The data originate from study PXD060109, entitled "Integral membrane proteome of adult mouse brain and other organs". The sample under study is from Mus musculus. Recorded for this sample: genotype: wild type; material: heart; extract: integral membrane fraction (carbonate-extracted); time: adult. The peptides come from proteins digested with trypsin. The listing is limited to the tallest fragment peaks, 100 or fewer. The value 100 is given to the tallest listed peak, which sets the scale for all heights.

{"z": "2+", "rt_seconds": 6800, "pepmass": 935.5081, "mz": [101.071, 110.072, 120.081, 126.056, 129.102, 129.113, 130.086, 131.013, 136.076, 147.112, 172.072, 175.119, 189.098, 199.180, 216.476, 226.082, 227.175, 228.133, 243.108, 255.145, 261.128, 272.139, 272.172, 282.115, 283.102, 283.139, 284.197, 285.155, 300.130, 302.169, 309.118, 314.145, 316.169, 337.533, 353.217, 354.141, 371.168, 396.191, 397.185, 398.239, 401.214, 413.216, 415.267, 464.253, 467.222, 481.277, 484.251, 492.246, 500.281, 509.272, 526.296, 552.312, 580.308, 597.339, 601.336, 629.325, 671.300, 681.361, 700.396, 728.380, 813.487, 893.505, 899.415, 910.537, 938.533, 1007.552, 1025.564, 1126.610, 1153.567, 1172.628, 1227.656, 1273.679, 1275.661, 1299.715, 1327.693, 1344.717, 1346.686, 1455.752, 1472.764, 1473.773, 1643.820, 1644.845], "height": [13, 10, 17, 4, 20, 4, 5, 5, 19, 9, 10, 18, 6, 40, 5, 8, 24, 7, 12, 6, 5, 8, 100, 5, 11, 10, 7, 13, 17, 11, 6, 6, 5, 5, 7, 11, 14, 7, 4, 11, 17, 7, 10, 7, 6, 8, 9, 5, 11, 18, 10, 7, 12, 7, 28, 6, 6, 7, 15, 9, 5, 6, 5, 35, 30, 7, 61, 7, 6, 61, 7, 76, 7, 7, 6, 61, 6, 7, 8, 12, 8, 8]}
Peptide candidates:
#1 LLGNQATFS[Formyl]PIVTVEPR - 0.90
Modified residues: formylation on S9; Formula: C84H136N22O26; Intensity explained: 70%; Backbone bonds with an ion: 15 of 16; Protein's organism: Mus musculus; Neutral mass: 1869.002 Da; Residues whose order the peaks leave open: none
Fragment assignments:
ion	m/z
immonium Q	101.071
immonium F	120.081
immonium R	129.113
int GN	172.072
y(1)	175.119
a(2)	199.180
b(2)	227.175
int NQ	243.108
y(2)-NH3	255.145
y(2)	272.172
b(3)	284.197
int LGN	285.155
int GNQ	300.130
int NQA	314.145
int GNQA	371.168
b(4)	398.239
y(3)	401.214
int LGNQ	413.216
y(4)	500.281
b(5)-NH3	509.272
b(5)	526.296
b(6)-NH3	580.308
b(6)	597.339
y(5)	601.336
b(7)-NH3	681.361
y(6)	700.396
y(13)-NH3²⁺	728.380
y(7)	813.487
y(8)-NH3	893.505
y(8)	910.537
y(9)-H2O	1007.552
y(9)	1025.564
y(10)	1172.628
y(11)	1273.679
y(12)-NH3	1327.693
y(12)	1344.717
y(13)-NH3	1455.752
y(13)	1472.764
y(13) isotope	1473.773
y(15)	1643.820